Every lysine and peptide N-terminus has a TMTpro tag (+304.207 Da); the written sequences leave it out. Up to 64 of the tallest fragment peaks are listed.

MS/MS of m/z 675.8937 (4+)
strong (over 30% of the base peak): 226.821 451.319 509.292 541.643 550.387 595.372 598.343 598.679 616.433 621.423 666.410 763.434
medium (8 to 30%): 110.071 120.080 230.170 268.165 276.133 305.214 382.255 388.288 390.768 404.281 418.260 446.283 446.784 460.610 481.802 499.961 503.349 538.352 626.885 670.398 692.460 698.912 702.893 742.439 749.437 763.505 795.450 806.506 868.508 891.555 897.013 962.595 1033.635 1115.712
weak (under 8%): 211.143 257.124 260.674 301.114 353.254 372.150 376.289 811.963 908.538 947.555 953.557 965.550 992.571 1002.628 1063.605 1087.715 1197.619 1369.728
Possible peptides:
* RVIESLIHSGEPLGLEAGSK 0.98
Modifications: only the fixed ones | Theoretical neutral mass: 2699.5467 Da | Precursor mass error: -0.4 ppm | Matched intensity: 56% | Bonds covered: 14 of 19 | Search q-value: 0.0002 | Stretches of unproven order: R1-L6
Fragment assignments: 110.071 [immonium H], 211.143 [PL internal], 260.674 [y2-H2O^2], 268.165 [PLG internal], 305.214 [cleaved tag], 418.260 [b8^3], 451.319 [y1], 509.292 [b11^3], 538.352 [y2], 541.643 [b12^3], 595.372 [y3], 598.343 [b14^3], 598.679 [b14^3 iso1], 626.885 [b8^2], 666.410 [y4], 670.398 [b9^2], 698.912 [b10^2], 763.434 [b11^2], 795.450 [y5], 811.963 [b12^2], 868.508 [b13^2], 897.013 [b14^2], 908.538 [y6], 947.555 [y7-H2O], 953.557 [b15^2], 965.550 [y7], 1002.628 [b6], 1087.715 [a7], 1115.712 [b7]

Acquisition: Proteolysis was carried out with trypsin. Instrument used: Orbitrap Fusion Lumos.